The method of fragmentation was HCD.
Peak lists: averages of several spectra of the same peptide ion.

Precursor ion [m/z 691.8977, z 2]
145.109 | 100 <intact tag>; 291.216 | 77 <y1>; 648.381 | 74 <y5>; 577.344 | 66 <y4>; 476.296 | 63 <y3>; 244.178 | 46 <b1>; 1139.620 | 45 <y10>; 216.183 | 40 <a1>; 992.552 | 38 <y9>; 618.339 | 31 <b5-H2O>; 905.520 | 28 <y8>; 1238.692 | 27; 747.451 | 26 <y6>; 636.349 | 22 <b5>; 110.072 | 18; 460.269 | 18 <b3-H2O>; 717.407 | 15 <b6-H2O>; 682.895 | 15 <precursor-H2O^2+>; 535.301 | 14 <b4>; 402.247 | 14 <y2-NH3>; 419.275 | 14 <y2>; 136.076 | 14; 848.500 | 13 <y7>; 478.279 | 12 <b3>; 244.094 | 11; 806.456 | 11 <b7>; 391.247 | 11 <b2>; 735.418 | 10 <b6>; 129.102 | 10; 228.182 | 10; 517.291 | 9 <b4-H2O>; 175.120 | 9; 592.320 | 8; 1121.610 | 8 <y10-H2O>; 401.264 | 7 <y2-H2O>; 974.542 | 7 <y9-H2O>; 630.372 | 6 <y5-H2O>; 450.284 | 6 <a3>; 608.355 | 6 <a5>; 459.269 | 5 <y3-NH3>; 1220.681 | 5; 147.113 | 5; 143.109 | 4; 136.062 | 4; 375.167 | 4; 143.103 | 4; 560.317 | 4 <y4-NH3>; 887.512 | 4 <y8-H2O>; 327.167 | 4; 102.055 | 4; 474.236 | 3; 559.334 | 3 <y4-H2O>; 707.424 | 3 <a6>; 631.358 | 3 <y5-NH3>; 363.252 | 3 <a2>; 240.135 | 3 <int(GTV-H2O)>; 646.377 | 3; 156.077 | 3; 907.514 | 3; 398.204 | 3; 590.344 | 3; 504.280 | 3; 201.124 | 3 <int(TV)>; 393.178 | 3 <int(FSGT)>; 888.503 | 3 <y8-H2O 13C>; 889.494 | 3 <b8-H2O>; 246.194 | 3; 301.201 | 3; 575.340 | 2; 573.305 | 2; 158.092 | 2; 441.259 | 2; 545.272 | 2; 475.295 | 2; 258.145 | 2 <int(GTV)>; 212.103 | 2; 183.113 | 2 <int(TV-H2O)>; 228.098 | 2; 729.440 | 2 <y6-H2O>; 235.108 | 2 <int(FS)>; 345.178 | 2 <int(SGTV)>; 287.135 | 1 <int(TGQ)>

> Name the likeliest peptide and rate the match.
(itraq4)-VFSGTVATGQK(itraq4)
Match confidence: very strong, 99%

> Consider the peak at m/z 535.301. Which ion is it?
m/z 535.301 is labelled b4, which refers to the first 4 residues (VFSG), charge 1+.

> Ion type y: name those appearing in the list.
y1, y2, y3, y4, y5, y6, y7, y8, y9 and y10.